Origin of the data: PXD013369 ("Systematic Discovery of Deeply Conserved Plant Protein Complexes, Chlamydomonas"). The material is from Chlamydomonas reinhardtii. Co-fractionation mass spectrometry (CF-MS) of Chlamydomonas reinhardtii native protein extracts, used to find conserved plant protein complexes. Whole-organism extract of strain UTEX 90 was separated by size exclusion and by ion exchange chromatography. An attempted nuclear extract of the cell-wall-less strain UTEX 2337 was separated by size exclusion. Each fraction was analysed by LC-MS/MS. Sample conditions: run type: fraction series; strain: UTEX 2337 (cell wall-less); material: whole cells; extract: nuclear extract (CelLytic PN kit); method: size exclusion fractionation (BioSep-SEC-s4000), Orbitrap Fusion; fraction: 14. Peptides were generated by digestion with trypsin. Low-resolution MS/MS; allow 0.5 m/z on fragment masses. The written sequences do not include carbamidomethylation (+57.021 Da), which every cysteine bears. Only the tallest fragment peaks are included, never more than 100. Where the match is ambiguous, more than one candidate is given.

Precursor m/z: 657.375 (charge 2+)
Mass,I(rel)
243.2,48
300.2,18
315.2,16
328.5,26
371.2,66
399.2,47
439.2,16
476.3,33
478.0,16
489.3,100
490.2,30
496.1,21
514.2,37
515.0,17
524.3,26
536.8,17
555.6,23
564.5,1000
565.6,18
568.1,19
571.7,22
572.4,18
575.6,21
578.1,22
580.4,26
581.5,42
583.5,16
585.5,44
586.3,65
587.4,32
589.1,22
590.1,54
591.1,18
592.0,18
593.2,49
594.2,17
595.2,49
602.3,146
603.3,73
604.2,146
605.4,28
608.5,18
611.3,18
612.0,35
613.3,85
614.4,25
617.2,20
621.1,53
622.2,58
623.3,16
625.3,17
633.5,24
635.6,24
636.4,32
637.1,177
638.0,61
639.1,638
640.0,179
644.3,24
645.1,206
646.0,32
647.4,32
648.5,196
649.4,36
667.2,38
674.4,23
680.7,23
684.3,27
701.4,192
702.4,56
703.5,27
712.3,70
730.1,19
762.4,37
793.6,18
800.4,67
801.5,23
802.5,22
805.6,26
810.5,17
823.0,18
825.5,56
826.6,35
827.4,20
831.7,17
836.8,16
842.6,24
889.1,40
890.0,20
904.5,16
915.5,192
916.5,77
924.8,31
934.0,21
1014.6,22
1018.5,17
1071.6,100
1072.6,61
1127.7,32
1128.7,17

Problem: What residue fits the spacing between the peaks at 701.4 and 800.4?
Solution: The spacing of 99.0 matches valine (V), whose residue mass is 99.1.

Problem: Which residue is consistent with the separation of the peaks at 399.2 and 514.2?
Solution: Subtraction gives 115.0, which matches the residue mass of aspartate (D) (115.0).

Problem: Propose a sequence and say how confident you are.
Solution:
1) LEGVDVVINTVR 0.99

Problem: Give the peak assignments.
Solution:
243.2  b2
371.2  a4
399.2  b4
489.3  y4
490.2  y4 iso1
514.2  b5
515.0  b5 iso1
595.2  b6-H2O
602.3  y5
603.3  y5 iso1
613.3  b6
614.4  b6 iso1
648.5  precursor-H2O^2
701.4  y6
702.4  y6 iso1
712.3  b7
800.4  y7
801.5  y7 iso1
825.5  b8
826.6  b8 iso1
915.5  y8
916.5  y8 iso1
1014.6  y9
1071.6  y10
1072.6  y10 iso1

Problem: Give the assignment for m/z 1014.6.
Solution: m/z: 1014.6 | Ion: y9 | Description: the last 9 residues (VDVVINTVR), charge 1+

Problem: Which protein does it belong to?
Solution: HECT-type E3 ubiquitin transferase (CHLRE_01g012450v5, A0A2K3E5J0), residues 790 to 801.

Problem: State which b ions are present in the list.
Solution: b2, b4, b5, b6, b7 and b8.

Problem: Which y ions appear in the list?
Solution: y4, y5, y6, y7, y8, y9 and y10.